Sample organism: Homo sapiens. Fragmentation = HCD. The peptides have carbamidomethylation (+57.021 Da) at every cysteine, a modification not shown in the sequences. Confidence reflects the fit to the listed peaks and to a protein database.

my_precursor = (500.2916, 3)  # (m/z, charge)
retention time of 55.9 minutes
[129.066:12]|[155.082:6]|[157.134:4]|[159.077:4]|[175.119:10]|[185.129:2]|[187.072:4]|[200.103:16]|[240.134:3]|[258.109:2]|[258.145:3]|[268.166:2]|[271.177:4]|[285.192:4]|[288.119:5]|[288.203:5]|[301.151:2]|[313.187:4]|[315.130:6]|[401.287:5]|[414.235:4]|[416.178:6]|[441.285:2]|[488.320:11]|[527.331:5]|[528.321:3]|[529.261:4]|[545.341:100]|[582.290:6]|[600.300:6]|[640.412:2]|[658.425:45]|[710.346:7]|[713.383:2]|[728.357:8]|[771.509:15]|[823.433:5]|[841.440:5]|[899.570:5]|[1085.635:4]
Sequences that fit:
* GAALTGEQLLGSLLR (0.99)
Cleavages seen: 12 of 14 | Protein match: Left-right determination factor 1 (LEFTY1, O75610)
Ions assigned:
- 175.12: y1 +R
- 288.20: y2 +L
- 401.29: y3 +L
- 488.32: y4 +S
- 545.34: y5 +G
- 658.43: y6 +L
- 771.51: y7 +L
- 899.57: y8 +Q
- 1085.64: y10 +GE
- 129.07: b2 +GA
- 200.10: b3 +A
- 313.19: b4 +L
- 414.24: b5 +T
- 600.30: b7 +GE
- 728.36: b8 +Q
- 841.44: b9 +L
- 271.18: y2-NH3
- 527.33: y5-H2O
- 640.41: y6-H2O
- 441.29: y8-H2O(2+)
- 582.29: b7-H2O
- 710.35: b8-H2O
- 823.43: b9-H2O
- 285.19: a4
- 157.13: internal AL-CO
- 159.08: internal TG
- 185.13: internal AL
- 187.07: internal GE
- 240.13: internal LGS-H2O
- 258.11: internal EQ
- 258.15: internal LGS
- 288.12: internal TGE
- 315.13: internal GEQ
- 416.18: internal TGEQ